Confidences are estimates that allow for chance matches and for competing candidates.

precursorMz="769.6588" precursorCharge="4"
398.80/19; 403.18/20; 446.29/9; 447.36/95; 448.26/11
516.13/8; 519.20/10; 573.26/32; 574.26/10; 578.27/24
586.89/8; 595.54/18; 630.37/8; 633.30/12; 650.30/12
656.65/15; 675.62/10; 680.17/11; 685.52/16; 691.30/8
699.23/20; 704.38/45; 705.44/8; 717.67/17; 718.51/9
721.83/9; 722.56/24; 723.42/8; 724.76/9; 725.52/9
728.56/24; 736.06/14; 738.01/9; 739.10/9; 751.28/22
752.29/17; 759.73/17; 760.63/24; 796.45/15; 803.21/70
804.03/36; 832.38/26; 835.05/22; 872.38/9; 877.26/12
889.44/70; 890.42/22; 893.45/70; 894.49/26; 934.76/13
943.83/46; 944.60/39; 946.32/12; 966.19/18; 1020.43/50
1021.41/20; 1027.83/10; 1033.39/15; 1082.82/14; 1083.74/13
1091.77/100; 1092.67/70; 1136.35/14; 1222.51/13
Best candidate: VSHYIINSSGPR(+0.98)PPVPPSPAQPPPGVSPSR (possible); or VSHYIIN(+0.98)SSGPRPPVPPSPAQPPPGVSPSR (unlikely); or VSHYIINSSGPRPPVPPSPAQPPPGVSPSR at M+1 (unlikely)
Taxon: Homo sapiens
Annotation under the best match:
398.80,y8++
446.29,y4
447.36,y9++
578.27,b11++
699.23,y7
736.06,y15++
796.45,y8
803.21,b15++
893.45,y9
894.49,y9 13C
943.83,b18++
1091.77,b21++

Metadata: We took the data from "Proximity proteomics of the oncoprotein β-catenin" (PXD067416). This sample is of Homo sapiens origin. Sample conditions: strain: HEK293T; material: cells, streptavidin pull-down of biotinylated proteins; treatment: biotin; dose: 50 µM biotin; time: 18 h biotin labelling; medium: DMEM with 10% fetal bovine serum. The protease here was trypsin. The peptide ions were fragmented by CID; the mass spectrometer was LTQ Orbitrap Velos. MS2 resolution: low (0.5 m/z tolerance).